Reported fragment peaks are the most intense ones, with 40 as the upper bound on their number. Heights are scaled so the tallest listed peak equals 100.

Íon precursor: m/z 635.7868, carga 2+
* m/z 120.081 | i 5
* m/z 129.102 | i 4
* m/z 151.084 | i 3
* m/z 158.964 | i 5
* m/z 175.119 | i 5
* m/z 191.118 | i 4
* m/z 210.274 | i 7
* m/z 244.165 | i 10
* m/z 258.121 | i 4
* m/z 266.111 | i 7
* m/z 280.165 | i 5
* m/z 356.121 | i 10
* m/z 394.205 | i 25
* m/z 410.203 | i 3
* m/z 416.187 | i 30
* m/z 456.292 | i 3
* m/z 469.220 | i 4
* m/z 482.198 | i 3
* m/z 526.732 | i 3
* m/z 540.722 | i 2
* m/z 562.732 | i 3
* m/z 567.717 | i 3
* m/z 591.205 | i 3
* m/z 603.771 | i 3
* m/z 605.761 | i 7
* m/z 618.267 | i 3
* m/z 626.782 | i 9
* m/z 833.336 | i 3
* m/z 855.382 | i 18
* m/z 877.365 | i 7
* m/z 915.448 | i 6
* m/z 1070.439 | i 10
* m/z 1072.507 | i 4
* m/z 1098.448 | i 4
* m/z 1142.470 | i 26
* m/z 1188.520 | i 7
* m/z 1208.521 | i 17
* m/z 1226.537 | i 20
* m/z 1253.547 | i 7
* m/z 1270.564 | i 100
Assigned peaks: nothing assigned
Potential peptides: no confident match

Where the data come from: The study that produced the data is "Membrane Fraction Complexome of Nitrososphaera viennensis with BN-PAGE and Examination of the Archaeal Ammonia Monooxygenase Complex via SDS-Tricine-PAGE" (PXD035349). The sample under study is from Nitrososphaera viennensis EN76. Sample conditions: strain: EN76; material: membrane fraction; medium: freshwater medium with ammonium chloride and pyruvate; setting: continuous bioreactor culture; extract: n-dodecyl-beta-D-maltoside solubilised membrane proteins, gel bands. Peptides were produced with trypsin as the protease. Instrument of acquisition: Q Exactive HF. Note that fragments of known charge are reported as if singly charged.